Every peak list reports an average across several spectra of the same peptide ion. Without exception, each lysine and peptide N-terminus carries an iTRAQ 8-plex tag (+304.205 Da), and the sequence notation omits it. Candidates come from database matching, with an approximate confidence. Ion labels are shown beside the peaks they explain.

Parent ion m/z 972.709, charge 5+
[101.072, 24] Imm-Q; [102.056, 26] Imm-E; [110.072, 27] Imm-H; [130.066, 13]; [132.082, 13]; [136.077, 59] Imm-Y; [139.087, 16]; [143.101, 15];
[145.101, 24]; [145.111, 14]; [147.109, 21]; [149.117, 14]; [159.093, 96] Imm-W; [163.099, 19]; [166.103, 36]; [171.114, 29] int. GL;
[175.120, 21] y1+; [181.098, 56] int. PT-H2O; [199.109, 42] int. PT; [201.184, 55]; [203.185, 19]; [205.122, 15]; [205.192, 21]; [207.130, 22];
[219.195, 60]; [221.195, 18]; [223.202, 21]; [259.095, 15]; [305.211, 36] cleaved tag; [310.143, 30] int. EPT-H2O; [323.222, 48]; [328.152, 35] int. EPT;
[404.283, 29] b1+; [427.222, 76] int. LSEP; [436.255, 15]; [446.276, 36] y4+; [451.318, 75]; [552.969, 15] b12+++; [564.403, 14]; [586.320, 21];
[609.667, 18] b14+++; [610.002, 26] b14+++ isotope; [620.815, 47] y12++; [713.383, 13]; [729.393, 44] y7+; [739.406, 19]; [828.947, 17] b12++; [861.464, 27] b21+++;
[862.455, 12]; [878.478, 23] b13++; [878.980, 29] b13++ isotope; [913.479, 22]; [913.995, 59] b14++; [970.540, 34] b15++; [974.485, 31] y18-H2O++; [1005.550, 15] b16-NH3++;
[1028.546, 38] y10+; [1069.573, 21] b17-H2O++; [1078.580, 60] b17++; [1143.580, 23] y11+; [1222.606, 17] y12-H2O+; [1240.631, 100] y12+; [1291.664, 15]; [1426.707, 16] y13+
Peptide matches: {"VTGGLHQRPEYNVALSEPTLDLAQLPTEVWPN[Deamidated]GELPADLASR": "90%"}
Formula: C209[13C]7H340N57[15N]O69
Theoretical neutral mass: 4858.5084 Da
Bonds covered: 14 of 41
Protein match: Inorganic triphosphatase (ygiF, P30871)
Location: 74-115
Organism: Escherichia coli
Order taken from the database: T2-N12, S16-E17, P18-D21, L22-V29, G33-L35, P36-D38, L39-S41

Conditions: organism=Escherichia coli. Fragmentation method: HCD.